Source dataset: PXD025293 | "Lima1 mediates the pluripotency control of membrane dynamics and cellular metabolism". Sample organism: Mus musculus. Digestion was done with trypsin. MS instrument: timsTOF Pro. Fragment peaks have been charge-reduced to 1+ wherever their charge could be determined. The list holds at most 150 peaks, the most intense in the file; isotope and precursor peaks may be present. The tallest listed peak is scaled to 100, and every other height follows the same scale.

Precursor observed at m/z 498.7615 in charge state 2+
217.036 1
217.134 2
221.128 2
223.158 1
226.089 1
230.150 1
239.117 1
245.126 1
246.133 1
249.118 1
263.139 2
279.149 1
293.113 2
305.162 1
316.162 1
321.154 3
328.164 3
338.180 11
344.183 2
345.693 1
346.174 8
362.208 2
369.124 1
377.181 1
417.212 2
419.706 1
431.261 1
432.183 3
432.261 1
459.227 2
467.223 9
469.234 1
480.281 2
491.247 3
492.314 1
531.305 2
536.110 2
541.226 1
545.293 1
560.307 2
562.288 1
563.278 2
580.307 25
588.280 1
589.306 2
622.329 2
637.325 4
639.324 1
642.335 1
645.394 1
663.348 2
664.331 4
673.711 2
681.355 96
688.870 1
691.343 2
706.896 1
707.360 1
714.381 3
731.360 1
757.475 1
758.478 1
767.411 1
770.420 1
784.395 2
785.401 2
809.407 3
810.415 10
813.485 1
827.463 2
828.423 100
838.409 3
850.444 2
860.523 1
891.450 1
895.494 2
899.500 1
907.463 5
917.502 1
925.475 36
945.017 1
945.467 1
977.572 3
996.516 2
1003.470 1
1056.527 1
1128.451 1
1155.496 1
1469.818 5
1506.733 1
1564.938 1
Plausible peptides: {"APFTLEYR": 0.99}
Formula: C47H69N11O13
Protein match: Inorganic pyrophosphatase (Ppa1, Q9D819)
Species: Mus musculus
Neutral mass: 995.508 Da
Specificity: one end was not made by the enzyme
Peaks accounted for:
y_6 828.42
y_5 681.36
y_7 925.48
y_4 580.31
y_2 338.18
y_6-H2O 810.42
y_3 467.22
internal-PFT 346.17
y_7-H2O 907.46
y_5-NH3 664.33
y_2-NH3 321.15
internal-FTLE 491.25
internal-PFT-H2O 328.16
internal-PF-CO 217.13
y_4-NH3 563.28
b_4 417.21
y_5-H2O 663.35
parent 996.52
internal-FTL 362.21
internal-TLE 344.18
internal-EY 293.11
b_3 316.16
internal-PF 245.13